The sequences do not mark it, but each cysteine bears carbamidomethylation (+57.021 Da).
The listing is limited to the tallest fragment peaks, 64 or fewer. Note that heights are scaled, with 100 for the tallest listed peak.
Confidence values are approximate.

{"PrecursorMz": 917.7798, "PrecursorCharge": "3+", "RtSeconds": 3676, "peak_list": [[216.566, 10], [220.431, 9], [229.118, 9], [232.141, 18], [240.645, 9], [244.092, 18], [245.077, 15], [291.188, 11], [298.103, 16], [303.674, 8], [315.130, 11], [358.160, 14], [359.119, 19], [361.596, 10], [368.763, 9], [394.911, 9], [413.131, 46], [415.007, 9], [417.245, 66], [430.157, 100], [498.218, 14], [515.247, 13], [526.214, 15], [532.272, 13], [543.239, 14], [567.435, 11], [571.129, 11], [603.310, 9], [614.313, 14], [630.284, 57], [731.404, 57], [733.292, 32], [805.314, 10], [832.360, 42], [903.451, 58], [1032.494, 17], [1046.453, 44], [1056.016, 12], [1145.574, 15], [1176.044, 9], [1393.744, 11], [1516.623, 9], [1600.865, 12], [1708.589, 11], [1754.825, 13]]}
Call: ANEDIVNLQDHTQQLEGDKADLER (fairly confident)
PTMs: none
Formula: C113H183N35O45
Monoisotopic mass: 2750.3107 Da
Precursor mass error: +2.5 ppm
Explained intensity: 57%
Bonds covered: 11 of 23
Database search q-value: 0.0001
Neutral mass: 2750.318 Da
Stretches of unproven order: A1-E3, V6-Q9, D10-Q14, G17-D18, L22-R24
Labelled peaks: 229.118 is internal DI, 244.092 is internal NE, 245.077 is internal ED, 298.103 is b3-NH3, 315.130 is b3, 358.160 is internal EDI, 359.119 is internal NED, 413.131 is b4-NH3, 417.245 is y3, 430.157 is b4, 515.247 is y4-NH3, 526.214 is b5-NH3, 532.272 is y4, 543.239 is b5, 603.310 is y5, 731.404 is y6, 903.451 is y8, 1032.494 is y9, 1145.574 is y10, 1754.825 is y15

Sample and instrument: The digestion used trypsin. Acquisition was done on Q Exactive.